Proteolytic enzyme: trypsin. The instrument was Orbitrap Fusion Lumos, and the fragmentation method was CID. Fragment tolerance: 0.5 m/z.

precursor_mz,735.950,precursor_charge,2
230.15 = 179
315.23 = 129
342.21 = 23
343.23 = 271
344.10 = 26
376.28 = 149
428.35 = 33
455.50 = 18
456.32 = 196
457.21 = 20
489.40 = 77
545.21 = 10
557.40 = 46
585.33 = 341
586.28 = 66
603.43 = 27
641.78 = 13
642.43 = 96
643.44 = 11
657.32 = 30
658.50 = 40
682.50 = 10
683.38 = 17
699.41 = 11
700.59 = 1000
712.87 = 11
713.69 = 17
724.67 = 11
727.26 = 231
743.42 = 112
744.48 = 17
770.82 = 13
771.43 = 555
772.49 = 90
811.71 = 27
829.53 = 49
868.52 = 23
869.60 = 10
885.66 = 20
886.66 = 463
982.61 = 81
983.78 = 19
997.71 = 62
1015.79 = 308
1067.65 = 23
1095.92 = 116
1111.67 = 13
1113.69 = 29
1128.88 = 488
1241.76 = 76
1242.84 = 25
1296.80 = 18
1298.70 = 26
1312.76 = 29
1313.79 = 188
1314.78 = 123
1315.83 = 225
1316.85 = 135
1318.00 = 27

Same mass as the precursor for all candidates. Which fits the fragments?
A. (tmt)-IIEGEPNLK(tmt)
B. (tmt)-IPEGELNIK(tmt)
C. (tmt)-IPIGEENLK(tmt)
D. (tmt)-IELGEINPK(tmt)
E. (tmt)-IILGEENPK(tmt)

Answer: A

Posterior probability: 0.99
Annotated peaks: 315.23 [a1] | 343.23 [b1] | 376.28 [y1] | 428.35 [a2] | 456.32 [b2] | 457.21 [b2 isotope] | 489.40 [y2] | 557.40 [a3] | 585.33 [b3] | 586.28 [b3 isotope] | 603.43 [y3] | 642.43 [b4] | 643.44 [b4 isotope] | 700.59 [y4] | 727.26 [precursor-H2O²⁺] | 743.42 [a5] | 771.43 [b5] | 772.49 [b5 isotope] | 811.71 [y5-H2O] | 829.53 [y5] | 886.66 [y6] | 982.61 [b7] | 983.78 [b7 isotope] | 997.71 [y7-H2O] | 1015.79 [y7] | 1067.65 [a8] | 1095.92 [b8] | 1128.88 [y8]